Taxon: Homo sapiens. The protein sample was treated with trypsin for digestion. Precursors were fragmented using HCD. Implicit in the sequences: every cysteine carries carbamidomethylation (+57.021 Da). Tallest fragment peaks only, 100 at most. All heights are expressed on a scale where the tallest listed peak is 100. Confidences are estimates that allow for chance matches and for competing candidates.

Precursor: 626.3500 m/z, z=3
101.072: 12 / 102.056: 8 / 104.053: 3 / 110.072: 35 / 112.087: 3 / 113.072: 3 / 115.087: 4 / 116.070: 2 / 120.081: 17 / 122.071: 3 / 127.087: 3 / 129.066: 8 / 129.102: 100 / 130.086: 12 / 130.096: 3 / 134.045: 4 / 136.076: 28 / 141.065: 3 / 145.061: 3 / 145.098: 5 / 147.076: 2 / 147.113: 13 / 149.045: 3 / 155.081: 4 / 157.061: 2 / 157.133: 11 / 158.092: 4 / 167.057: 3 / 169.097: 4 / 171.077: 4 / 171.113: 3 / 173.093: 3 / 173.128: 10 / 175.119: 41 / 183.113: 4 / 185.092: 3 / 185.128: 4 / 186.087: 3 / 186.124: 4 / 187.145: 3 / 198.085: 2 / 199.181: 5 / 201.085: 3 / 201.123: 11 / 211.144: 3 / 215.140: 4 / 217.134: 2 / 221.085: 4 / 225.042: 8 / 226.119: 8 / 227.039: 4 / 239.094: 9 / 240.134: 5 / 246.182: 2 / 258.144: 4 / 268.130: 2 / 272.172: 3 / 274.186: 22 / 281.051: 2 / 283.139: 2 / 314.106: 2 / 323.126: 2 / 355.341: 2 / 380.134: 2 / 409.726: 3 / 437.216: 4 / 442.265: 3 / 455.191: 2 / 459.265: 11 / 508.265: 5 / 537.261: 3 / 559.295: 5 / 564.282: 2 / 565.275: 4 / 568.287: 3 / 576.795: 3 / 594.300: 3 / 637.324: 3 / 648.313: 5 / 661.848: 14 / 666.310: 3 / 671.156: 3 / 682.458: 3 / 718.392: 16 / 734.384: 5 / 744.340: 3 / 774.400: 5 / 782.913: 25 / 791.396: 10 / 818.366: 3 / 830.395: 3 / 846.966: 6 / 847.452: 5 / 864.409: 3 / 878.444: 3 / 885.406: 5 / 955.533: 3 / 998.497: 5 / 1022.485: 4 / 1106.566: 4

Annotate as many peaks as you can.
[(175.119, "y1 +R"), (274.186, "y2 +V"), (459.265, "y4 +NA"), (508.265, "y9^2+"), (576.795, "y10^2+ +H"), (661.848, "y12^2+ +AV"), (718.392, "y13^2+ +I"), (782.913, "y14^2+ +E"), (185.128, "b2 +AL"), (442.265, "b4 +KE"), (158.092, "y1-NH3"), (885.406, "y8-NH3"), (998.497, "y9-NH3"), (568.287, "y10-NH3^2+"), (774.400, "y14-NH3^2+"), (157.133, "a2"), (102.056, "E immonium"), (110.072, "H immonium"), (112.087, "R-NH3 immonium")]

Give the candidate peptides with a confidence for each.
ALKEIAVHIGDRDNAVR
Reliability: secure

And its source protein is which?
Cytoskeleton-associated protein 5 (CKAP5, Q14008), residues 1367 to 1383.